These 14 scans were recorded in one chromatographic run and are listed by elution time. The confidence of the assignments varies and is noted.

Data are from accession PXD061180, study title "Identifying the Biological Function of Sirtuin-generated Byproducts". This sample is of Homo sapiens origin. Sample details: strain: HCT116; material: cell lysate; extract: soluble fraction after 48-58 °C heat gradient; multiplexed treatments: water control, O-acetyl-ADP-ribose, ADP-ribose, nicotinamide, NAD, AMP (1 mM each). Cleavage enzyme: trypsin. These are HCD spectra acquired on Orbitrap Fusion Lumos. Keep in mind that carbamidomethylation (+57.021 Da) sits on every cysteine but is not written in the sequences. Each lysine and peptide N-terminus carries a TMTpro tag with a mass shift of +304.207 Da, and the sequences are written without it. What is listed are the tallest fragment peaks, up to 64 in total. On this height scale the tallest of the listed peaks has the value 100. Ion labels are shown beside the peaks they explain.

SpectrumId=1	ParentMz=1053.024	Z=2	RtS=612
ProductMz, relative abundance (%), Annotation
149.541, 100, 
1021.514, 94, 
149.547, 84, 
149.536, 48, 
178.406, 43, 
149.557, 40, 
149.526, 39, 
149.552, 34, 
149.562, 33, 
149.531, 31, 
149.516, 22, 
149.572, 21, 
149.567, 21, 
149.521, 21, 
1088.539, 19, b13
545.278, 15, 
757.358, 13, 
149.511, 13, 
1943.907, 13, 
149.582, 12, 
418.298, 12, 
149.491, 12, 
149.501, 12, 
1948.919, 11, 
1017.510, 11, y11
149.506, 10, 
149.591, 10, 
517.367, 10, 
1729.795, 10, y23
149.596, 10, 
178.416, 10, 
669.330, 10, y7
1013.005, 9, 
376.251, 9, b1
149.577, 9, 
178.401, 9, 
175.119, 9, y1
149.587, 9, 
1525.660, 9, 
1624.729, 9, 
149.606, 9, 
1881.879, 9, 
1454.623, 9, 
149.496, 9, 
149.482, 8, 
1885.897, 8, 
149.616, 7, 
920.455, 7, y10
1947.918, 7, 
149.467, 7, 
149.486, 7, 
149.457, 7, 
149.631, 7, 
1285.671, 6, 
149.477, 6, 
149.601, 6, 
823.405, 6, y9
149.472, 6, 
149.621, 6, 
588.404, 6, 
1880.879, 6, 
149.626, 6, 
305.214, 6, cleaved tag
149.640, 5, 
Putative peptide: AGGGGGAGGAGGGPPPGPPGAGDR (confidence 0.90)
Mods: only the fixed ones | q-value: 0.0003 | Taxon: Homo sapiens | Specificity: one end was not made by the enzyme

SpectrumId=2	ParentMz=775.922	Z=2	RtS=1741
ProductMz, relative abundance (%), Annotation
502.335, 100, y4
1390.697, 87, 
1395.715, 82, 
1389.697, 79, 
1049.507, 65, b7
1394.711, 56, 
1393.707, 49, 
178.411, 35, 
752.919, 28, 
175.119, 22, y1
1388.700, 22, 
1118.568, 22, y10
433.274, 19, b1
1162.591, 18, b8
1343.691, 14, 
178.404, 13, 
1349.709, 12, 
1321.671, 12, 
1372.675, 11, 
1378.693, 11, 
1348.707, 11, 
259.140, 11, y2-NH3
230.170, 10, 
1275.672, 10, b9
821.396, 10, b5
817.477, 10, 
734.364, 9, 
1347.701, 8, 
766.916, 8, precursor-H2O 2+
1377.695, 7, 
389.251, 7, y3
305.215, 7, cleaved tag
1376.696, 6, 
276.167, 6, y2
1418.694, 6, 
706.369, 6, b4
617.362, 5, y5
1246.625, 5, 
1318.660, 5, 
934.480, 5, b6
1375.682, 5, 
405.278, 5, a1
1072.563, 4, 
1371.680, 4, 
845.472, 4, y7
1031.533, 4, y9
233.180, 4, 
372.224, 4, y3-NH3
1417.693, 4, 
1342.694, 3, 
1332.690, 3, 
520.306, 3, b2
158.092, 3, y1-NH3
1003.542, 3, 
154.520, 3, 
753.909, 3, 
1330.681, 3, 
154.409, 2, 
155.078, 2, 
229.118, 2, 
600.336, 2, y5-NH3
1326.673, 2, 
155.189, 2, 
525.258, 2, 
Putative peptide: QSGES[+27.9949]IDIITR (confidence 0.70); QS[+27.9949]GESIDIITR (confidence 0.10); another sequence or form (confidence 0.20)
Taxon: Homo sapiens

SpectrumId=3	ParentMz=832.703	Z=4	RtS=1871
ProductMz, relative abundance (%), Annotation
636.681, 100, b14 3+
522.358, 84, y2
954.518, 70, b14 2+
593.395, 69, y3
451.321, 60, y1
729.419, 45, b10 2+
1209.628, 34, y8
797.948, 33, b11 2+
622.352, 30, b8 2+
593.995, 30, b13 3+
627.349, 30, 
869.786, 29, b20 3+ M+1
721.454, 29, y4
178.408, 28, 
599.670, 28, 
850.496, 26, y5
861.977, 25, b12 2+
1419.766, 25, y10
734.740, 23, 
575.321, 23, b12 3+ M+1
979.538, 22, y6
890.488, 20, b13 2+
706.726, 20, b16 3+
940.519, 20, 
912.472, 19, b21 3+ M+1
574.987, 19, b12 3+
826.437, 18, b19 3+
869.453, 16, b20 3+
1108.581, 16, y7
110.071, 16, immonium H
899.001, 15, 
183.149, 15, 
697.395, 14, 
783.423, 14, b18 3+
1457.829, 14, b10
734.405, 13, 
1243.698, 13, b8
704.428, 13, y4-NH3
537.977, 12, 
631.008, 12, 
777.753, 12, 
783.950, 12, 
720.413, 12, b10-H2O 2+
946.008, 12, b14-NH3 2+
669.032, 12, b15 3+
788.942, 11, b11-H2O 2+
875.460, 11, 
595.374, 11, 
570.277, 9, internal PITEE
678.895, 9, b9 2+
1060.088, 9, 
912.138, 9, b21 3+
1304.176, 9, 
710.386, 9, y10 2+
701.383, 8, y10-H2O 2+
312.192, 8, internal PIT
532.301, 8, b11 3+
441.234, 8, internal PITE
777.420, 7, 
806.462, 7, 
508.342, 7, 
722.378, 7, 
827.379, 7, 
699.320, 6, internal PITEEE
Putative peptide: VTRPQELDLTHQGQPITEEEQAAK via the M+1 peak (confidence 0.99)
Mods: only the fixed ones | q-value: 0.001 | Taxon: Homo sapiens

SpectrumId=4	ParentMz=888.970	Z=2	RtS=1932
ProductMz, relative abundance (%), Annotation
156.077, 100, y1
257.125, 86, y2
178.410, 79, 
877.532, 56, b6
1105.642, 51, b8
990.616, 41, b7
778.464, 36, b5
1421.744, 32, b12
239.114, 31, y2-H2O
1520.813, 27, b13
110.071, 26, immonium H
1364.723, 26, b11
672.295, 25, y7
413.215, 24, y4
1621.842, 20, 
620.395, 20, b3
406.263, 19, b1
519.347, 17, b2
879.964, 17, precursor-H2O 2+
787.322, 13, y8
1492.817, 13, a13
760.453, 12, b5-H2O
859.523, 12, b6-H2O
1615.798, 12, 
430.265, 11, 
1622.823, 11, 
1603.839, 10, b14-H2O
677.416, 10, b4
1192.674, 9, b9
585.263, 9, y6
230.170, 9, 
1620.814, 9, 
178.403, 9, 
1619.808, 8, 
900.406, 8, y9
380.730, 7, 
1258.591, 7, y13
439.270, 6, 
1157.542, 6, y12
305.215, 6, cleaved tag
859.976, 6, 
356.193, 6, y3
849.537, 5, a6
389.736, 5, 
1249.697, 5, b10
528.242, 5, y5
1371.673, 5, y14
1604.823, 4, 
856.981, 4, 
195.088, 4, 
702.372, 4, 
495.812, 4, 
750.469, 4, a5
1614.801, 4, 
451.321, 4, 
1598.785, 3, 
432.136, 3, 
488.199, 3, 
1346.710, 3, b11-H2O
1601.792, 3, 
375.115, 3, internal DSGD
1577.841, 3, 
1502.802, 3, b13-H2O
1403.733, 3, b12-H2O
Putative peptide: TLTGTVIDSGDGVTH (confidence 0.99)
Mods: only the fixed ones | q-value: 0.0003 | Taxon: Homo sapiens | Specificity: one end was not made by the enzyme

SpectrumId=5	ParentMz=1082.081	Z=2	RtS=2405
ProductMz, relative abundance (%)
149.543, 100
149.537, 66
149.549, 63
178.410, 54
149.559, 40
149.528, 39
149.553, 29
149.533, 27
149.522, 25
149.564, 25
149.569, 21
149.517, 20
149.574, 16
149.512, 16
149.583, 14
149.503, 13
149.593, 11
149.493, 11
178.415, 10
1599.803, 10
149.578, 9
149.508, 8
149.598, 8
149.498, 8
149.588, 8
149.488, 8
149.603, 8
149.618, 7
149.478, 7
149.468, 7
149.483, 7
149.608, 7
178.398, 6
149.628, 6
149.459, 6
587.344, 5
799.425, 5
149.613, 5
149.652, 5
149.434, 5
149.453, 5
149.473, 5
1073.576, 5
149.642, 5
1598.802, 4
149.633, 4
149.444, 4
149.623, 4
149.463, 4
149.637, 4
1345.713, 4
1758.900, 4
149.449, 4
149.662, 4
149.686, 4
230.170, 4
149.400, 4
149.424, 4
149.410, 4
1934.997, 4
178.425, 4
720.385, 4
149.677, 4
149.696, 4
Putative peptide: unassigned

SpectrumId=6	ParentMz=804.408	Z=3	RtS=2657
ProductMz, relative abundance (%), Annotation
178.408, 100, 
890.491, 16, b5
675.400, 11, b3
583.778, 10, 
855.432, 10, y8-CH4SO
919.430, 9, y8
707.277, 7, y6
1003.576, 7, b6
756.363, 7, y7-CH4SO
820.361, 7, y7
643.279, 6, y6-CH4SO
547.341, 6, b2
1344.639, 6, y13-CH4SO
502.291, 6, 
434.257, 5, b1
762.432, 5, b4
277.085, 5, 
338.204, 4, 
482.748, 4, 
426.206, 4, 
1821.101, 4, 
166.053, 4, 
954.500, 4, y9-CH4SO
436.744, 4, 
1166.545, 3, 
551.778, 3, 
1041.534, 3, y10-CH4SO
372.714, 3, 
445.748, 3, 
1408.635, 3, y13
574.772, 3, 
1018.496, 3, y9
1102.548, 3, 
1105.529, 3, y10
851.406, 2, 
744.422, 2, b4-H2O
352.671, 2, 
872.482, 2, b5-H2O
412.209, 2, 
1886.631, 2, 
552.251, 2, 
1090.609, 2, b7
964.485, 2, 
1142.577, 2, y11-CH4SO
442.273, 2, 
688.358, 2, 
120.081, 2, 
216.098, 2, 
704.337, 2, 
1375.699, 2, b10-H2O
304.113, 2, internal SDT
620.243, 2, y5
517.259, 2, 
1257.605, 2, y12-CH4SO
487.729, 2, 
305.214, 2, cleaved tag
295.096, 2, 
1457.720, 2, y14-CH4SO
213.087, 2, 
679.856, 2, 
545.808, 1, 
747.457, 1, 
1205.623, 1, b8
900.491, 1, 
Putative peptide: ELQSQISDTSVVLSM[+15.9949]D[-18.0106]NSR (confidence 0.45); ELQSQISDTSVVLSM[+15.9949]DNS[-18.0106]R (confidence 0.35); another sequence or form (confidence 0.20)

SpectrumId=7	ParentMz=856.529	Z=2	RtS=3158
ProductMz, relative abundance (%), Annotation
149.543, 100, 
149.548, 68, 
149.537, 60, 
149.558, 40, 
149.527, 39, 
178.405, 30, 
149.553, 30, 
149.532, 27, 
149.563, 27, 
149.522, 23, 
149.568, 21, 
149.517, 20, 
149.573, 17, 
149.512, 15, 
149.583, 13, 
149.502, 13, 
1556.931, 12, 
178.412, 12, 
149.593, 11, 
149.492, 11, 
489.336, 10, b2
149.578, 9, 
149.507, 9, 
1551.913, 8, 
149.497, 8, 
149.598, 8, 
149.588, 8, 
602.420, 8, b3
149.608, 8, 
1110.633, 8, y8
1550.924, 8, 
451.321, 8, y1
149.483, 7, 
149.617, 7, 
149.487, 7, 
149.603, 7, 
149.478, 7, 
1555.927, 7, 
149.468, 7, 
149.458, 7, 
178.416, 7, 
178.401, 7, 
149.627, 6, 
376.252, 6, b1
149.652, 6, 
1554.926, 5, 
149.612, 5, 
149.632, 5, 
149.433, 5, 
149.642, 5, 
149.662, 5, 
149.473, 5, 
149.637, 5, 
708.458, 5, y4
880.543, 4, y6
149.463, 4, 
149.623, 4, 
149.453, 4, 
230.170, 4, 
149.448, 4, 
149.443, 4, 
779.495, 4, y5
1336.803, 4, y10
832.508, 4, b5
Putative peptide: ALITETAGSLK (confidence 0.85); another sequence or form (confidence 0.15)
Mods: only the fixed ones | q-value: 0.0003 | Taxon: Homo sapiens | Specificity: one end was not made by the enzyme

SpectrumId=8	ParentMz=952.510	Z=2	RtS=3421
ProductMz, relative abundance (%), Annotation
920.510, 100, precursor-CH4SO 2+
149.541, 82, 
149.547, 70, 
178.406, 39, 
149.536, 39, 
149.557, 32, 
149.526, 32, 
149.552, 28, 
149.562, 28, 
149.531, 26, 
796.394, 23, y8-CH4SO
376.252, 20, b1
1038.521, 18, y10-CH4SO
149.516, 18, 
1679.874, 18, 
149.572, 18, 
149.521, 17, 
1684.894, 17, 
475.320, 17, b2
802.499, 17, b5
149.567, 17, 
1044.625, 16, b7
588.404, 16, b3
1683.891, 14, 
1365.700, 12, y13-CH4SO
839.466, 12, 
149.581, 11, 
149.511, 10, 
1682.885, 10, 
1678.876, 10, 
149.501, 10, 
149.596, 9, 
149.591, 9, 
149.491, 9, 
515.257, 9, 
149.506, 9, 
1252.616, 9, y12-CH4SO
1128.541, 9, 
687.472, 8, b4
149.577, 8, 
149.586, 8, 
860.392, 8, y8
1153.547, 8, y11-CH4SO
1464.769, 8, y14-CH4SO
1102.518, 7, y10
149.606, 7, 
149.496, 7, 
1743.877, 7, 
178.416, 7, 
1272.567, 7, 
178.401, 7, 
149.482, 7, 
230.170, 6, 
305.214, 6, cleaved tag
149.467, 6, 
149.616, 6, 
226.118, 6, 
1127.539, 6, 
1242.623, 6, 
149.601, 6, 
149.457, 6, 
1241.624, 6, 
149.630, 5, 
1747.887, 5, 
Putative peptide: AVLVDLEPGT[-18.0106]M[+15.9949]DSVR (confidence 0.15); AVLVDLEPGTM[+15.9949]D[-18.0106]SVR (confidence 0.10); AVLVDLEPGTM[+15.9949]DS[-18.0106]VR (confidence 0.10); another sequence or form (confidence 0.65)

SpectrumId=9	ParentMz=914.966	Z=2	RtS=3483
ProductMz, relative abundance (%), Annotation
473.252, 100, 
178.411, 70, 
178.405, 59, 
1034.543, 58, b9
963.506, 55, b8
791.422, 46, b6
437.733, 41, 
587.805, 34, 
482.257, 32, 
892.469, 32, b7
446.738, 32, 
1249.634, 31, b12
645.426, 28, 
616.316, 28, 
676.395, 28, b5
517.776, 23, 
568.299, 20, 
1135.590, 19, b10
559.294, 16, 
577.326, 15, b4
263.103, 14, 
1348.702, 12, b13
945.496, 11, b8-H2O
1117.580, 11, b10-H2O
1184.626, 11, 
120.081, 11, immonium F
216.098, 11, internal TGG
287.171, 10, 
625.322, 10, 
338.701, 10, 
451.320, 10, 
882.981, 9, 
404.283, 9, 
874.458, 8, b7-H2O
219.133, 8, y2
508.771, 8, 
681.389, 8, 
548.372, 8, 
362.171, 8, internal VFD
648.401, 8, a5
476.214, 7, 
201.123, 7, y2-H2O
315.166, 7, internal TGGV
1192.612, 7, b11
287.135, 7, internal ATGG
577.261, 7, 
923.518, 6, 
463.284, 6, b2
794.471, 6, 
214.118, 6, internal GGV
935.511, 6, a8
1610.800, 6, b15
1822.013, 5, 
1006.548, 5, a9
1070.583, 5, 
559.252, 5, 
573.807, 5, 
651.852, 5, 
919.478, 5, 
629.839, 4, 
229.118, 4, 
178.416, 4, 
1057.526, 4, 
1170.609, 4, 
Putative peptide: GTGGVDTAATGGVFDIS (confidence 0.99)
Mods: only the fixed ones | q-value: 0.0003 | Taxon: Homo sapiens | Specificity: one end was not made by the enzyme

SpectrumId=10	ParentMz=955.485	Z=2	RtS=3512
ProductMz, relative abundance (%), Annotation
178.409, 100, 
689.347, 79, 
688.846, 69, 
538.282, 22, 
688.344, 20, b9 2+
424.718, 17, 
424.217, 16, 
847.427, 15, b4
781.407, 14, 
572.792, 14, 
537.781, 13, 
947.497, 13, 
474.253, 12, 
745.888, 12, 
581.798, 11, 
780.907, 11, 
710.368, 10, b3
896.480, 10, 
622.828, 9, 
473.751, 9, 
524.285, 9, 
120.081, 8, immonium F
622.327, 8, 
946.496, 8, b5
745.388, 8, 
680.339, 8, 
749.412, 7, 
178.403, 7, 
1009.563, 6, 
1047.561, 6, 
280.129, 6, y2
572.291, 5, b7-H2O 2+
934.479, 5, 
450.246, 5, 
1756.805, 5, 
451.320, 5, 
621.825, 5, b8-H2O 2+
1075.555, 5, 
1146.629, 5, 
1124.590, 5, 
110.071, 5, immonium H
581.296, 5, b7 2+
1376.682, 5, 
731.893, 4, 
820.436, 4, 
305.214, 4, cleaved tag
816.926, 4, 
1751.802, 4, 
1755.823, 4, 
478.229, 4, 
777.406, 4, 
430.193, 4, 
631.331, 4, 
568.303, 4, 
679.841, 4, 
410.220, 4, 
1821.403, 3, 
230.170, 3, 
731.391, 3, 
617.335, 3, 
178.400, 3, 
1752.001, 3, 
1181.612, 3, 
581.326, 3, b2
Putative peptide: FEEHVQSVDIAAFN (confidence 0.90)
Mods: only the fixed ones | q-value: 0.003 | Taxon: Homo sapiens | Specificity: one end was not made by the enzyme

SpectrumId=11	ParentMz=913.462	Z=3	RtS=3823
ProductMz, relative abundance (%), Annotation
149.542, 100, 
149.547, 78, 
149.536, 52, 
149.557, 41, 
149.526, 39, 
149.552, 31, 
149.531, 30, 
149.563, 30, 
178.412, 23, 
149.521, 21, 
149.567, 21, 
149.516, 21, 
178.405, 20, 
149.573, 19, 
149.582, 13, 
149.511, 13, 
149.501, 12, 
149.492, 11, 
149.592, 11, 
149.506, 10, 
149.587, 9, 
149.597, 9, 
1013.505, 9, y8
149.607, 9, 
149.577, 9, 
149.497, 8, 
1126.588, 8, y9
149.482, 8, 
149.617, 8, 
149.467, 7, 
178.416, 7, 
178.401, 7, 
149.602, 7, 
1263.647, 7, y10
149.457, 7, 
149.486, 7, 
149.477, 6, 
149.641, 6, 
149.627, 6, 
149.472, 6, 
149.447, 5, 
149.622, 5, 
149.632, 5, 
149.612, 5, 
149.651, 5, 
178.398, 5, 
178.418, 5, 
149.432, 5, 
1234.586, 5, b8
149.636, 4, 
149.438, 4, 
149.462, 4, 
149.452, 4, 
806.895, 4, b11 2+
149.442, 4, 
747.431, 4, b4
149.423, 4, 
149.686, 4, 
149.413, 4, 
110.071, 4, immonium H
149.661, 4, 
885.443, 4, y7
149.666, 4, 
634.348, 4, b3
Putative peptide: SQNIQEDDLQHLQLFTEYGR (confidence 0.80); another sequence or form (confidence 0.20)

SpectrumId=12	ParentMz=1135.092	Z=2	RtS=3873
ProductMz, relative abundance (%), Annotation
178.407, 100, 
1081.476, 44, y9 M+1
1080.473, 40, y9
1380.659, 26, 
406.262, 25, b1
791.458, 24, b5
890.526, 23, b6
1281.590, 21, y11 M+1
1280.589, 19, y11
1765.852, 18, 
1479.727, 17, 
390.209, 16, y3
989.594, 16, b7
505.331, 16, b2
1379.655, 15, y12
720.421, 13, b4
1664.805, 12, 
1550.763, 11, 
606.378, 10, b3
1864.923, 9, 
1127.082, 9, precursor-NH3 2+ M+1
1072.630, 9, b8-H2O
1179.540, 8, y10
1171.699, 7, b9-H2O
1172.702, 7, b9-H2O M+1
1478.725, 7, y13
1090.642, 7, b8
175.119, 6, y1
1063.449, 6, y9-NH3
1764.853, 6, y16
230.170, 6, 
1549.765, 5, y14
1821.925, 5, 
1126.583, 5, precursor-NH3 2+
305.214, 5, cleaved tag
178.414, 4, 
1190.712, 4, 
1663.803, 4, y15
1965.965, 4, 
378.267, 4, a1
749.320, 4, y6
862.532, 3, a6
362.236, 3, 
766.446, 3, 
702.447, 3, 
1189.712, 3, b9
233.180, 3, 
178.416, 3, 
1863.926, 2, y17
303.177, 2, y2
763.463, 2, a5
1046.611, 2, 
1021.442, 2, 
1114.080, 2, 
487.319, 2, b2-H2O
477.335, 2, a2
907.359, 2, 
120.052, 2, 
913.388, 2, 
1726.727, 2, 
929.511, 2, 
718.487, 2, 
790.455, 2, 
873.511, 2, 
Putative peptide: TVTNAVVTVPAYFN[-17.0265]DSQR (confidence 0.70); another sequence or form (confidence 0.30)

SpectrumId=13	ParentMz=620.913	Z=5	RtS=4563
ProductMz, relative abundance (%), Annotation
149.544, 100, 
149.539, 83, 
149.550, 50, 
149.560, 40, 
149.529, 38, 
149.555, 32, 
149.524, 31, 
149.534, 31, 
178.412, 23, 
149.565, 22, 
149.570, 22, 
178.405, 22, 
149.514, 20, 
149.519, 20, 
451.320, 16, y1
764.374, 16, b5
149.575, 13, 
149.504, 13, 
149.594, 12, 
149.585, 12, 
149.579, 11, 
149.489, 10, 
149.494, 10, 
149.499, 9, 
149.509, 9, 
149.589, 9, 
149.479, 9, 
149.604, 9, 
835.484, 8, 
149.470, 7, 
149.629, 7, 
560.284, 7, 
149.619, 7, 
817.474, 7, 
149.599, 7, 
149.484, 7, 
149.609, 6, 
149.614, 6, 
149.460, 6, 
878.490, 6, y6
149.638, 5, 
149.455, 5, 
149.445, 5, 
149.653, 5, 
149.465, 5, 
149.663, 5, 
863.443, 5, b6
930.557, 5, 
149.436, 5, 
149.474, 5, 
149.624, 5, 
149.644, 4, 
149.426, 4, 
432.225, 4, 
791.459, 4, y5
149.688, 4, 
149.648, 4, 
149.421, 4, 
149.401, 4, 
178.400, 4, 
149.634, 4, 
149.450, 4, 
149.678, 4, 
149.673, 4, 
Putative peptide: AEGSDVANAVLDGADCIM[+15.9949]LSGET[-18.0106]AK (confidence 0.20); AEGSDVANAVLDGADCIM[+15.9949]LSGE[-18.0106]TAK (confidence 0.15); another sequence or form (confidence 0.65)

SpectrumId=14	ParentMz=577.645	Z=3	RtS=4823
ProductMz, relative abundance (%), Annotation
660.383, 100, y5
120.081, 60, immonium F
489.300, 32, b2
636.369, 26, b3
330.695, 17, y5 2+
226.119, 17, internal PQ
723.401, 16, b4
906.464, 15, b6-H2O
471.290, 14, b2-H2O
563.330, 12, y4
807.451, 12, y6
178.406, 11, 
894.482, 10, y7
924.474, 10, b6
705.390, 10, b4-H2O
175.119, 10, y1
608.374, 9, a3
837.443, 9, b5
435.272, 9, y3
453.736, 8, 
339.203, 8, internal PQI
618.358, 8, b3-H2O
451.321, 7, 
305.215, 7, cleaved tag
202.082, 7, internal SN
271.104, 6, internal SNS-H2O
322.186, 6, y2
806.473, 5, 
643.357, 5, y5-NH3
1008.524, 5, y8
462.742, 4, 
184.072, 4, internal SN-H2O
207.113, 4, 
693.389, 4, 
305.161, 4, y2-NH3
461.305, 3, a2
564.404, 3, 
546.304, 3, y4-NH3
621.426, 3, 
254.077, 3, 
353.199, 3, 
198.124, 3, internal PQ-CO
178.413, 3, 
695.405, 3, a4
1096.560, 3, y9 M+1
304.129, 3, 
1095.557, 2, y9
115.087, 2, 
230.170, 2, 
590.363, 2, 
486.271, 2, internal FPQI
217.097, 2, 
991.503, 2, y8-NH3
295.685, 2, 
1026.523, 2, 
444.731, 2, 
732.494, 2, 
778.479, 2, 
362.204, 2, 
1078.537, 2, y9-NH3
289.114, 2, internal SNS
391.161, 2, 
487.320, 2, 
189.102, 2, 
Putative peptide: PSFSNSFPQIFR (confidence 0.99)
Mods: only the fixed ones | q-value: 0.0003 | Taxon: Homo sapiens | Specificity: one end was not made by the enzyme